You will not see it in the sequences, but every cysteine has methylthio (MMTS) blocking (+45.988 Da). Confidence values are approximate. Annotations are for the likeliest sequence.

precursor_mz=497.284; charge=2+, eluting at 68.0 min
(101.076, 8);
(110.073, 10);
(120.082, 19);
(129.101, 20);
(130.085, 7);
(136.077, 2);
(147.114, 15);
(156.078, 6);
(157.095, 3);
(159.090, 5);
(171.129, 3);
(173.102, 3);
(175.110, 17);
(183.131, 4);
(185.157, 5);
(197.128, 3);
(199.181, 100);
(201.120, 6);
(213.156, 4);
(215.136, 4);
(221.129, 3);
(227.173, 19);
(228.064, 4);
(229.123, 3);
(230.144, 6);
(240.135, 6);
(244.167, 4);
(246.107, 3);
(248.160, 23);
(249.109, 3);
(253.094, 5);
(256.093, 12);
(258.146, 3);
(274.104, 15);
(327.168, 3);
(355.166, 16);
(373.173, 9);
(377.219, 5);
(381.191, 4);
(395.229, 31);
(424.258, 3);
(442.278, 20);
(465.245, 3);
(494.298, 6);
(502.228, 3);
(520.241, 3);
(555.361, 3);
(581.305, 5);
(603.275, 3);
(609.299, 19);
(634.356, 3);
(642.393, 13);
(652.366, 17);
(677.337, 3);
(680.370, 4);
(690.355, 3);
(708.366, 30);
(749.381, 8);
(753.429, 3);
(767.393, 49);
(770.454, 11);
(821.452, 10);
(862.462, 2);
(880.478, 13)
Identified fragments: imm. F 120.082, y1-H2O 129.101, y1-NH3 130.085, y1 147.114, a2 199.181, b2 227.173, internal-GTV-H2O 240.135, y2 248.160, internal-DGT-H2O 256.093, internal-GTV 258.146, internal-DGT 274.104, internal-DGTV 373.173, y3-H2O 377.219, y3 395.229, y4 494.298, y6-H2O 634.356, y6 652.366, y7-H2O 749.381, y7 767.393, y8-H2O 862.462, y8 880.478
Best match: LLDGTVFTK
Match probability: 0.99
PTMs: none; Monoisotopic mass: 992.5542 Da; Bonds covered: 7 of 8; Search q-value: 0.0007; Neutral mass: 992.553 Da

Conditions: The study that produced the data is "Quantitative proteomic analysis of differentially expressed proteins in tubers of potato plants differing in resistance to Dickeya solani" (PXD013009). Material from Solanum tuberosum was analysed. Sample conditions: material: tuber tissue. Proteins were proteolysed with trypsin. The mass spectrometer used for acquisition was Q Exactive.